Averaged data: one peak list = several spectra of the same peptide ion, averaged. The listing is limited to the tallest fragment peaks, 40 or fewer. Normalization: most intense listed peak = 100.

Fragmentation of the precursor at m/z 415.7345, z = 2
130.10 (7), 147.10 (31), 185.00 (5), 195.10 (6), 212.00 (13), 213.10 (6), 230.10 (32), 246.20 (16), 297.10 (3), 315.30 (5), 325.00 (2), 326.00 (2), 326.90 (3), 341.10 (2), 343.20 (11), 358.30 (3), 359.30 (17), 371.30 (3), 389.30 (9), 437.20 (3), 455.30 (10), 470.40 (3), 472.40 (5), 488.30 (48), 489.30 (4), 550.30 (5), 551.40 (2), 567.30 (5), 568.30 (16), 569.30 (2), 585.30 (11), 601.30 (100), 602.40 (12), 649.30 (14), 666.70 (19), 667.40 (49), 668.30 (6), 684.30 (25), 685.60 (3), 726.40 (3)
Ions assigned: y1 +K 147.10 | y2 +V 246.20 | y3 +I 359.30 | y4 +E 488.30 | y5 +L 601.30 | y6^2+ +N 358.30 | b2 +DN 230.10 | b3 +L 343.20 | b5 +EI 585.30 | b6 +V 684.30 | y1-17 130.10 | y4-18 470.40 | b2-18 212.00 | b5-18 567.30 | b5-17 568.30 | a3 315.30 | y4 13C 489.30 | b5-17 13C 569.30 | y5 13C 602.40
Potential peptides:
1. DNLEIVK (near certain)
Calculated mass: 829.4545 Da; Taxon: Schizosaccharomyces pombe; Stretches of unproven order: none

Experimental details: The sample is from Schizosaccharomyces pombe. Fragment ions were generated by CID. MS2 resolution: low (0.5 m/z tolerance).